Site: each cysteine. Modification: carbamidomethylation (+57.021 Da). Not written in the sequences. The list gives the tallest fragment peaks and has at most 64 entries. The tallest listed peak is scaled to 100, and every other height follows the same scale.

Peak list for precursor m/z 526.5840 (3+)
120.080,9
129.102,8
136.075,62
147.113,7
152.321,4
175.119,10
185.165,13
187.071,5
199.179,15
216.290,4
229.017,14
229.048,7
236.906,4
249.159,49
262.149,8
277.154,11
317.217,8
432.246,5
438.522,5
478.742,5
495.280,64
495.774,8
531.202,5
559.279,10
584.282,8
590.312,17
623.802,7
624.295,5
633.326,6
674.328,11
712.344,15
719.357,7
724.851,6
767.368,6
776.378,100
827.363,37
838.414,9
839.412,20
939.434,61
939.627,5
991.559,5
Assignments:
175.119 → y1
262.149 → y2
633.326 → y5
559.279 → y9²⁺
623.802 → y10²⁺
674.328 → y11²⁺
724.851 → y12²⁺
Putative peptide: ETTEQRAEELESR, fairly confident, 90%
Modified residues: none; Formula: C62H104N20O28; Calculated monoisotopic mass: 1576.7329 Da; Taxon: Homo sapiens
Looks chimeric with: IYGESADAVK/2 at m/z 526.77, with y1 147.113, b2 277.154, y3 317.217, y4 432.246, y6 590.312, y7 719.357, y8 776.378, y9 939.434

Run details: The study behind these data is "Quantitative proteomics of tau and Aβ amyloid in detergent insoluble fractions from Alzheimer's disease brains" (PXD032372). Species sampled: Homo sapiens. Digestion protease: trypsin. Acquired on Orbitrap Eclipse with HCD.